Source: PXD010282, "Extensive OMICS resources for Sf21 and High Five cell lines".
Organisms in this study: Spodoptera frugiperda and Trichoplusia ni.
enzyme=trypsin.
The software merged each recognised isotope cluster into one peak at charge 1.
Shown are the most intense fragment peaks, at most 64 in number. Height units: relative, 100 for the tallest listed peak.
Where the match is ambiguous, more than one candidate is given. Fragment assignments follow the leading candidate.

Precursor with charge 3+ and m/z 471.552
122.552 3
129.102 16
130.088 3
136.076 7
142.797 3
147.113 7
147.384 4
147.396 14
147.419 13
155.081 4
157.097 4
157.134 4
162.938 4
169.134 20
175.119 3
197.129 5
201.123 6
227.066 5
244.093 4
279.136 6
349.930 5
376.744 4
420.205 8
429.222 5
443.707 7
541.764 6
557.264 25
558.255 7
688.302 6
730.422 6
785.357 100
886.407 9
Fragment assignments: 169.134: int. PV-CO | 175.119: y1 | 197.129: int. PV | 201.123: int. VT | 227.066: b2-NH3 | 244.093: b2 | 279.136: y4^2+ | 420.205: y3 | 443.707: y7^2+ | 541.764: y9^2+ | 557.264: y4 | 688.302: y5 | 785.357: y6 | 886.407: y7
Top hit: QDSPVTPMHMNR [99%]
Formula: C57H93N19O19S2 | Explained intensity: 66% | Bond coverage: 8 of 11 | Source protein: Protein ELYS isoform X1 (LOC113497343, A0A7E5VWF4) | Position in protein: 1478-1489 | Order taken from the database: Q1-D2, P4-V5, M10-N11